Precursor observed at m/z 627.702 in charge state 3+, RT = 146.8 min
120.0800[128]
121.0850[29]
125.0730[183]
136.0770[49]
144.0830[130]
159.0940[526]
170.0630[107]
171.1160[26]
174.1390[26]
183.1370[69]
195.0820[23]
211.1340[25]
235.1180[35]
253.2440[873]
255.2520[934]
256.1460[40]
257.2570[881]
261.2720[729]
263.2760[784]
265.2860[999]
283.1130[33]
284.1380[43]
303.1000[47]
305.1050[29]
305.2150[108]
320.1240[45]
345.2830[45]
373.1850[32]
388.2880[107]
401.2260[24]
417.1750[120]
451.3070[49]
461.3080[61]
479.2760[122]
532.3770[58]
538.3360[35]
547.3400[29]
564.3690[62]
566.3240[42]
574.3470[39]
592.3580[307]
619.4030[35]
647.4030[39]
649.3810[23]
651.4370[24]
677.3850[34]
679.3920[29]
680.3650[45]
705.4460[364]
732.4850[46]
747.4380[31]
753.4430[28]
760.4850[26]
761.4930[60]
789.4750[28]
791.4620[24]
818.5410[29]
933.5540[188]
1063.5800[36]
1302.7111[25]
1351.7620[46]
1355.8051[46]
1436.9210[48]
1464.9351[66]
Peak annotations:
m/z 320.1240: y2 +WD
m/z 417.1750: y3 +P
m/z 1063.5800: y6 +DVK(+304.21)
m/z 479.2760: b2 +(+304.21)-SS
m/z 592.3580: b3 +I
m/z 705.4460: b4 +L
m/z 818.5410: b5 +L
m/z 933.5540: b6 +D
m/z 1464.9351: b8 +VK(+304.21)
m/z 574.3470: b3-H2O
m/z 564.3690: a3
m/z 647.4030: internal DVK(+304.21)
m/z 760.4850: internal LDVK(+304.21)
m/z 159.0940: Imm-W
m/z 305.2150: tag ion
Putative peptide: (+304.21)-SSILLDVK(+304.21)PWD (confidence 0.99)
Calculated monoisotopic mass: 1880.0904 Da
Neutral mass: 1880.084 Da
Peptide ends: one end was not made by the enzyme
Stretches of unproven order: S1-S2, V7-K8, W10-D11

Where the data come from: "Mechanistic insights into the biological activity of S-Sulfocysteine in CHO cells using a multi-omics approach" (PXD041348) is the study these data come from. This sample is of Cricetulus griseus origin. Sample details: run type: fraction series; strain: CHO-K1 GS; material: cells; extract: tryptic peptides, high pH reversed-phase fraction; fraction: fraction 3. Protein cleavage by trypsin. Data were collected on timsTOF Pro.